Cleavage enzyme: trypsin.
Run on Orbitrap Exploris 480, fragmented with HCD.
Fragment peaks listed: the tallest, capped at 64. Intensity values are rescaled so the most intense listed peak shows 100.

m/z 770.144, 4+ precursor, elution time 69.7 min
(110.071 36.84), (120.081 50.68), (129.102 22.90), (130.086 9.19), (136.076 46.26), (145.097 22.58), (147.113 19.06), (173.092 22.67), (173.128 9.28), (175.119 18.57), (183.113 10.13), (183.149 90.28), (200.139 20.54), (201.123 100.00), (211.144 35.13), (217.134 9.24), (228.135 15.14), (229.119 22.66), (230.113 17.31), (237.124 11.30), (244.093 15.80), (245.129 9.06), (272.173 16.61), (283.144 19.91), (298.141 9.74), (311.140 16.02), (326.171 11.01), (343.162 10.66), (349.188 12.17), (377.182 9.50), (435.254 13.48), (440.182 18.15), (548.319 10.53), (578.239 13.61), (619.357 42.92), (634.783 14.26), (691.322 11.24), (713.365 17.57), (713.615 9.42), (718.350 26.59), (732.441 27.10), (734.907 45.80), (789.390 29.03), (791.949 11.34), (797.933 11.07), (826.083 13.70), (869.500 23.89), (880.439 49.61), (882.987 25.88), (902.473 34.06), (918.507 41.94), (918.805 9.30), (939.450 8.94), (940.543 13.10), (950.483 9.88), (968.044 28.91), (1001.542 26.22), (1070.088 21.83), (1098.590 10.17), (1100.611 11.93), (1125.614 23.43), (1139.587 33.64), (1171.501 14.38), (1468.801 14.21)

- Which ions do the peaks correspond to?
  [(175.119, "y1"), (272.173, "y2"), (548.319, "y4"), (619.357, "y5"), (732.441, "y6"), (869.500, "y7"), (435.254, "y7^2+"), (940.543, "y8"), (1125.614, "y10"), (1468.801, "y13"), (734.907, "y13^2+"), (826.083, "y21^3+"), (880.439, "y22^3+"), (950.483, "y24^3+"), (229.119, "b2"), (326.171, "b3"), (201.123, "a2"), (183.149, "int IP-CO"), (211.144, "int IP"), (217.134, "int PF-CO"), (245.129, "int PF"), (110.071, "immonium H"), (120.081, "immonium F"), (136.076, "immonium Y")]

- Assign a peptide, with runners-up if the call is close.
  DIPIYSMC[Carbamidomethyl]EHHLLPFVGQAHIAYIPR, almost certain, 99%

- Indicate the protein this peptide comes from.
  GTP cyclohydrolase 1 (folE, A0A857DJC2), residues 71 to 96.

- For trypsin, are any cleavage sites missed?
  Missed sites: 0.

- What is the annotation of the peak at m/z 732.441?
  The peak at m/z 732.441 is y6: the last 6 residues (IAYIPR), charge 1+.